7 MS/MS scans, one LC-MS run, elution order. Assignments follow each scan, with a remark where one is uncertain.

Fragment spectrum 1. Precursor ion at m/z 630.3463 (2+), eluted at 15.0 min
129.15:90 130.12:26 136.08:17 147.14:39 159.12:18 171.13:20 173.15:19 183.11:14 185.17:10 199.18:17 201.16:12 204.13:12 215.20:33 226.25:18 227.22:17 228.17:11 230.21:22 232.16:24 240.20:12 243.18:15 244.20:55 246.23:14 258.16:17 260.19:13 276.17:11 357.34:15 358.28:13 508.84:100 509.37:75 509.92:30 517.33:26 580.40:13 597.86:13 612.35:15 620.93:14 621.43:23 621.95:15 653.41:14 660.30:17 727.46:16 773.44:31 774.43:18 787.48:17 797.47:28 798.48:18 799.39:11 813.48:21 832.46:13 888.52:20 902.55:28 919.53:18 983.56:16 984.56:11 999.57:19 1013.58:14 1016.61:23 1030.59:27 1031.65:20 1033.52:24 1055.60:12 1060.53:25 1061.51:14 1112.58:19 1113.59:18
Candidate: DKNAIIELSEK
Assignment confidence: probable, 90%
Mods: none; Theoretical neutral mass: 1258.6769 Da; Source protein: N5-carboxyaminoimidazole ribonucleotide synthase (purK, A9A5N1); Protein's organism: Nitrosopumilus maritimus; Neutral mass: 1258.678 Da; Order not shown by the fragments: D1-K2, A4-S9
Marked peaks:
508.84  y(9)^2
129.15  y(1)-H2O
244.20  b(2)
147.14  y(1)
902.55  y(8)
621.43  precursor-H2O^2
1016.61  y(9)
813.48  y(7)-H2O
999.57  y(9)-NH3
226.25  b(2)-H2O
258.16  y(2)-H2O
276.17  y(2)

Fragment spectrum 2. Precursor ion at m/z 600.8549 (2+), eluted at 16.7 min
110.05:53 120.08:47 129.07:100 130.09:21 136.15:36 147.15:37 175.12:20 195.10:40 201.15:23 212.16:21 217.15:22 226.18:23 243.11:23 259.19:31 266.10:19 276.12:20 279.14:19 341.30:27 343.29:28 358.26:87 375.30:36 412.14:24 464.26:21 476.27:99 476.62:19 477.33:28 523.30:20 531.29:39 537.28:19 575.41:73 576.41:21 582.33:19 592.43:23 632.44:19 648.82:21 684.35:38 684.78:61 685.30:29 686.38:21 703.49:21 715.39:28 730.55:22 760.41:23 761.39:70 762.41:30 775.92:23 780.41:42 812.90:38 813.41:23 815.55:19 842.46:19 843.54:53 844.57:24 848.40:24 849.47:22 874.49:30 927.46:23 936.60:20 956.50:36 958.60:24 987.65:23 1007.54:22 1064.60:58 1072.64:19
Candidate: KPEYVLIPNK
Assignment confidence: probable, 90%
Mods: none; Theoretical neutral mass: 1199.6914 Da; Source protein: Uncharacterized protein (Nmar_1355, A9A2L2); Protein's organism: Nitrosopumilus maritimus; Neutral mass: 1199.695 Da; Order not shown by the fragments: E3-L6, P8-N9
Marked peaks:
129.07  y(1)-H2O
358.26  y(3)
843.54  b(7)
147.15  y(1)
136.15  immonium Y
341.30  y(3)-NH3
844.57  b(7) iso1
958.60  y(8)-NH3
243.11  y(2)-H2O
226.18  b(2)
730.55  b(6)
1072.64  y(9)

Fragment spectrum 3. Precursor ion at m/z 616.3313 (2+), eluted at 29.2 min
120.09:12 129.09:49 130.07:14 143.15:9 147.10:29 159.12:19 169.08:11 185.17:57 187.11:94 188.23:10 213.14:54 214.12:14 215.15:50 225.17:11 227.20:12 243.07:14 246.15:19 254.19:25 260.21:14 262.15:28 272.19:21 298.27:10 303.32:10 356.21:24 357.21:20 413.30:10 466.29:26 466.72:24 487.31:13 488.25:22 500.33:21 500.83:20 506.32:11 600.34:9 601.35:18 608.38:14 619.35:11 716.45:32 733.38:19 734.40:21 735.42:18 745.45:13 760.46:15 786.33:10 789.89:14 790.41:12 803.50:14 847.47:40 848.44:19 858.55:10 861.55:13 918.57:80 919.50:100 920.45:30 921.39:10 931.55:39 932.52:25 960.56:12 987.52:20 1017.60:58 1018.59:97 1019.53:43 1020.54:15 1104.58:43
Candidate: ILFLSC[+57.0215]VHDK
Assignment confidence: probable, 90%
Mods: carbamidomethylation on C6; Theoretical neutral mass: 1230.6431 Da; Source protein: UspA domain protein (Nmar_1334, A9A2J1); Protein's organism: Nitrosopumilus maritimus; Neutral mass: 1230.648 Da; Order not shown by the fragments: S5-C6, V7-H8
Marked peaks:
129.09  y(1)-H2O
716.45  b(6)-H2O
147.10  y(1)
262.15  y(2)
356.21  b(3)-H2O
734.40  b(6)
987.52  y(8)-H2O
487.31  b(4)
745.45  y(6)
227.20  b(2)
120.09  immonium F
858.55  y(7)

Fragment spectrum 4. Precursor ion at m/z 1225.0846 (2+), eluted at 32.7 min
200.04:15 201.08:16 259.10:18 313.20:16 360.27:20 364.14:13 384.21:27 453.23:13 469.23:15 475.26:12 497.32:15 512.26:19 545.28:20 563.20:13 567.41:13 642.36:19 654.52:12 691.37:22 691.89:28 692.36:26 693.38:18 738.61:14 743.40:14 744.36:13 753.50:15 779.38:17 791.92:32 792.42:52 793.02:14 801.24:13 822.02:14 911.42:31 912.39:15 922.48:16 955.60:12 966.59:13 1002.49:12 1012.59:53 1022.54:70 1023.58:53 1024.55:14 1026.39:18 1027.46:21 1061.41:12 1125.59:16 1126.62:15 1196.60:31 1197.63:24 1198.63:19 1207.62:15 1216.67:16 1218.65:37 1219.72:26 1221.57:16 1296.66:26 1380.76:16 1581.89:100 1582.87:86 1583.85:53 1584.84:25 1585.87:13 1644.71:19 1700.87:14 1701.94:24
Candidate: GDSGEVVIDLDKDDEGIEEISSK
Assignment confidence: probable, 90%
Mods: none; Theoretical neutral mass: 2448.1391 Da; Source protein: DNA polymerase sliding clamp (pcn, A9A2X4); Protein's organism: Nitrosopumilus maritimus; Neutral mass: 2448.155 Da; Order not shown by the fragments: D2-E5, V7-K12, D13-G16, E19-K23
Marked peaks:
1196.60  y(22)^2
692.36  y(6)
545.28  b(6)
1644.71  b(16)
1221.57  y(11)
563.20  y(5)
1002.49  y(18)^2

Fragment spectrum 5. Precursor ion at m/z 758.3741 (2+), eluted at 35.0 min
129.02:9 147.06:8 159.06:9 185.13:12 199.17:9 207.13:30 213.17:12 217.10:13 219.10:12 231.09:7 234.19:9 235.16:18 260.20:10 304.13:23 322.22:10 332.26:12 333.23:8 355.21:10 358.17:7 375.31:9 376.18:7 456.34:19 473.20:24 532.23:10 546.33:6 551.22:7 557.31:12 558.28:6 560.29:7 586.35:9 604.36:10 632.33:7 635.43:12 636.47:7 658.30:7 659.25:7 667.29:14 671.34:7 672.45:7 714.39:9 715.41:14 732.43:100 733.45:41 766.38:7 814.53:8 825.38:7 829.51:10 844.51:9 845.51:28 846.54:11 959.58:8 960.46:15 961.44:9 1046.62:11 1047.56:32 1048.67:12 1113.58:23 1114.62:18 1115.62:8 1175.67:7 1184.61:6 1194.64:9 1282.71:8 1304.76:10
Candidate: FSSFSDLPPYDLK
Assignment confidence: confident, 99%
Mods: none; Theoretical neutral mass: 1514.7293 Da; Source protein: SnoaL-like domain-containing protein (Nmar_1077, A9A4J5); Protein's organism: Nitrosopumilus maritimus; Neutral mass: 1514.734 Da; Order not shown by the fragments: F1-S2, S5-D6, P9-Y10
Marked peaks:
732.43  y(6)
733.45  y(6) iso1
1047.56  y(9)
207.13  a(2)
845.51  y(7)
304.13  b(3)-H2O
1113.58  a(10)
235.16  b(2)
960.46  y(8) or b(9)-H2O
715.41  y(6)-NH3
217.10  b(2)-H2O
1048.67  y(9) iso1
635.43  y(5)
846.54  y(7) iso1
260.20  y(2)
322.22  b(3)
714.39  y(6)-H2O
375.31  y(3)
1194.64  y(10)
147.06  y(1)
766.38  b(7)-H2O
632.33  y(11)-H2O^2
671.34  b(6)
636.47  y(5) iso1

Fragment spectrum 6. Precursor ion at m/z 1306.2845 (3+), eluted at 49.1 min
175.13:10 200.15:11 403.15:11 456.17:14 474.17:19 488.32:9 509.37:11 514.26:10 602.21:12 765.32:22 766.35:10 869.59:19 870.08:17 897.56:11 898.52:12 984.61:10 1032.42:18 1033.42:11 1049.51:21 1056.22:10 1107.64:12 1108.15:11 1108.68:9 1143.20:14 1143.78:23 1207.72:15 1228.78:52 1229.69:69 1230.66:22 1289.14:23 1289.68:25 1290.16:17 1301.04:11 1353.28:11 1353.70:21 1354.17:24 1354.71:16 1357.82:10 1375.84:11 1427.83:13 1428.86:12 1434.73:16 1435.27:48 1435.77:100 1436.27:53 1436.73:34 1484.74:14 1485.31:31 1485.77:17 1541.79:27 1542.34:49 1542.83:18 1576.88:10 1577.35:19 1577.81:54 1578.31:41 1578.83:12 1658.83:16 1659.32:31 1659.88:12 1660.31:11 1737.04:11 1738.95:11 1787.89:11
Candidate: GDDDAQYANVYEYEASEMEPLVAKPFSPENIAVVR
Assignment confidence: probable, 90%
Mods: none; Theoretical neutral mass: 3915.8149 Da; Source protein: 3-isopropylmalate dehydratase large subunit (leuC, A9A5B7); Protein's organism: Nitrosopumilus maritimus; Neutral mass: 3915.832 Da; Order not shown by the fragments: G1-D4, A8-N9, Y13-E19, P20-V22, A23-K24, P25-F26, P28-V34
Marked peaks:
1228.78  y(11)
1289.14  y(23)^2
765.32  b(7)
1049.51  b(10)
474.17  b(5)
1032.42  b(10)-NH3
1434.73  y(25)^2
1484.74  y(26)^2
456.17  b(5)-H2O
1427.83  y(13)
602.21  b(6)
1428.86  y(13) iso1
897.56  y(8)
403.15  b(4)
1737.04  y(16)
1033.42  b(10)-NH3 iso1
1353.28  y(24)^2
1576.88  y(28)^2
984.61  y(9)
766.35  b(7) iso1
175.13  y(1)

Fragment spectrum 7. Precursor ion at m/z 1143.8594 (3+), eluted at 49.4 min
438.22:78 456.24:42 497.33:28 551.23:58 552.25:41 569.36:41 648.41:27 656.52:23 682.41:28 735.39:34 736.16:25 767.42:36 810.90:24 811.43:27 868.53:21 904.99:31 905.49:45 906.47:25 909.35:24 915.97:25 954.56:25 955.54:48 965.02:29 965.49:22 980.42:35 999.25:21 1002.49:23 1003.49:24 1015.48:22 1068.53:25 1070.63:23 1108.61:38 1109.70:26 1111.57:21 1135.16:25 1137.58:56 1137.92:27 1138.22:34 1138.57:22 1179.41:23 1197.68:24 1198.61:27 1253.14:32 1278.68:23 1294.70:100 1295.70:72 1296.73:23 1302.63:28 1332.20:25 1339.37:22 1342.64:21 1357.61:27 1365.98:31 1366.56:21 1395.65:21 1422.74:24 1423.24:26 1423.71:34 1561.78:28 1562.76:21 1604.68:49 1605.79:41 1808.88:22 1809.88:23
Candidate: DAGKDC[+57.0215]GWSASADTEEELMTIVTEHVLAEHK
Assignment confidence: possible, 60%
Lower-ranked matches: none of these (possible, 40%)
Neutral mass: 3428.556 Da
Marked peaks:
905.49  b(17)^2
767.42  b(15)-H2O^2
1138.22  precursor-H2O^3
810.90  y(14)^2
1422.74  b(14)

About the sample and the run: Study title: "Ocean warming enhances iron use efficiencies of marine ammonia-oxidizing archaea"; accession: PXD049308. Organism: Nitrosopumilus maritimus SCM1. The study asks how growth temperature and iron availability interact to shape iron requirements and iron use efficiency in the marine ammonia-oxidizing archaeon Nitrosopumilus maritimus SCM1. Cultures were grown at 23, 27 and 32 °C under low-iron (250 nM) and high-iron (1.25 µM) conditions, and whole-cell proteomes were compared. Conditions of this sample: strain: SCM1; material: whole cells; medium: trace metal clean medium with 1 mM ammonia. The digestion used trypsin. The instrument was Orbitrap Fusion. Fragments were measured at unit resolution, so match them within 0.5 m/z.